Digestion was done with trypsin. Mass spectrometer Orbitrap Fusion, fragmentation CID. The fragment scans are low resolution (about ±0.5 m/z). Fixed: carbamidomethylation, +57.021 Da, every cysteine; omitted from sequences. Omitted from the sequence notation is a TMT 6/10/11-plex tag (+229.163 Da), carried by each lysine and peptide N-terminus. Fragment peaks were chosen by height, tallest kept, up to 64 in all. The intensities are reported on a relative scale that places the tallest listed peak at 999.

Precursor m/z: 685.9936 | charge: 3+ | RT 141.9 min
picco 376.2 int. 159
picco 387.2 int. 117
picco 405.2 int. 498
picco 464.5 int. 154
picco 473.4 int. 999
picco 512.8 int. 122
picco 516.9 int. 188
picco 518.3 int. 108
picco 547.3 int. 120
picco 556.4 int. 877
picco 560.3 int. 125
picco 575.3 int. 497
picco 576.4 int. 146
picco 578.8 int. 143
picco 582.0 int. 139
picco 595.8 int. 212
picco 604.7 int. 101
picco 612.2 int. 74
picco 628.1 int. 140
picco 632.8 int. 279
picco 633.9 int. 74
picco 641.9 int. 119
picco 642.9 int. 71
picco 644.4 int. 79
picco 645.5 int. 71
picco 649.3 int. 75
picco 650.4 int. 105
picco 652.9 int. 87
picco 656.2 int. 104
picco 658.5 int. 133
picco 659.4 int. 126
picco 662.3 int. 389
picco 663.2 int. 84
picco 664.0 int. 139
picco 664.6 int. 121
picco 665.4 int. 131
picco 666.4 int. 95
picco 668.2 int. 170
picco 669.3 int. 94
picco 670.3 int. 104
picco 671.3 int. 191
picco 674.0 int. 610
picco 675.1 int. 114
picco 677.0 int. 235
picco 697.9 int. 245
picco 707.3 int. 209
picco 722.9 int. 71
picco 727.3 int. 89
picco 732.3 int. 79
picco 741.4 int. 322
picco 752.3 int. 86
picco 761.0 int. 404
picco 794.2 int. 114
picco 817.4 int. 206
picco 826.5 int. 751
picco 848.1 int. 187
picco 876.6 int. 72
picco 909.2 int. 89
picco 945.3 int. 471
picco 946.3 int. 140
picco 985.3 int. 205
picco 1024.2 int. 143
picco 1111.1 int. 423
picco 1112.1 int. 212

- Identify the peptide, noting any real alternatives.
  LGCFSDDSPWSGITER
Probability: 99%
Other possibilities: n/a

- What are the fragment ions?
  387.2: y3-H2O | 405.2: y3 | 473.4: y8 2+ | 516.9: y9 2+ | 518.3: y4 | 556.4: b8 2+ | 560.3: b3 | 575.3: y5 | 576.4: y5 isotope | 604.7: b9 2+ | 644.4: y6-H2O | 662.3: y6 | 663.2: y6 isotope | 697.9: b10 2+ | 707.3: b4 | 732.3: b11-H2O 2+ | 741.4: b11 2+ | 761.0: b12-H2O 2+ | 794.2: b5 | 817.4: b13-H2O 2+ | 826.5: b13 2+ | 909.2: b6 | 945.3: y8 | 946.3: y8 isotope | 1024.2: b7

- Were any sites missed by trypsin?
  No site was missed.

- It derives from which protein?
  Pancreatic triacylglycerol lipase (PNLIP, P16233), residues 24 to 39.

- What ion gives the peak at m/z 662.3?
  That peak, m/z 662.3, is y6: the last 6 residues (SGITER), charge 1+.

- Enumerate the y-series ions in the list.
  y3, y4, y5, y6, y8 and y9.